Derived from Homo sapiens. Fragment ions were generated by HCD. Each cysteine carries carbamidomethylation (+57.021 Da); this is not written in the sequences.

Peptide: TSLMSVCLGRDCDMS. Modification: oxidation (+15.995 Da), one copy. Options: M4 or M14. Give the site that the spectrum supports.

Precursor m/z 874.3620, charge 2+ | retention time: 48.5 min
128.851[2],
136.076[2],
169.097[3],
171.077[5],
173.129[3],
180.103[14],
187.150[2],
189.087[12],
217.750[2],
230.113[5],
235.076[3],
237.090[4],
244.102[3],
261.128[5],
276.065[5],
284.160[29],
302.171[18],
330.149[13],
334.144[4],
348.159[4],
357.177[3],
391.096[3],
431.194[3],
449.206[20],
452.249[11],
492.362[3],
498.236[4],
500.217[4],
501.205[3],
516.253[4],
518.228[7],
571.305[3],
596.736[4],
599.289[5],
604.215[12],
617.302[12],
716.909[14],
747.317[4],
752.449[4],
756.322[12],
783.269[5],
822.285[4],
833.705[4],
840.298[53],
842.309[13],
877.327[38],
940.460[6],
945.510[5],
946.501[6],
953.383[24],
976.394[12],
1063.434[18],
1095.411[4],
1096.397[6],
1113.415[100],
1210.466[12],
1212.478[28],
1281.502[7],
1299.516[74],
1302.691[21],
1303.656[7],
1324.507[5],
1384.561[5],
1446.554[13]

The modification must be on M4, not on M14, to fit y7 at 840.298, y9 at 1113.415 and y11 at 1299.516. The answer is M4, corresponding to TSLM(+15.99)SVCLGRDCDMS.

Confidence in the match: 99%
Annotation:
m/z 237.090: y2
m/z 783.269: y6
m/z 840.298: y7
m/z 953.383: y8
m/z 1113.415: y9
m/z 1212.478: y10
m/z 1299.516: y11
m/z 1446.554: y12
m/z 189.087: b2
m/z 302.171: b3
m/z 449.206: b4
m/z 756.322: b13^2
m/z 822.285: y7-H2O
m/z 1095.411: y9-H2O
m/z 1096.397: y9-NH3
m/z 1281.502: y11-H2O
m/z 171.077: b2-H2O
m/z 284.160: b3-H2O
m/z 431.194: b4-H2O
m/z 518.228: b5-H2O
m/z 571.305: b6-CH4SO
m/z 617.302: b6-H2O
m/z 747.317: b13-H2O^2
m/z 235.076: int. M(+15.99)S
m/z 261.128: int. LM(+15.99)
m/z 276.065: int. DC
m/z 330.149: int. SLM(+15.99)-H2O
m/z 334.144: int. M(+15.99)SV
m/z 348.159: int. SLM(+15.99)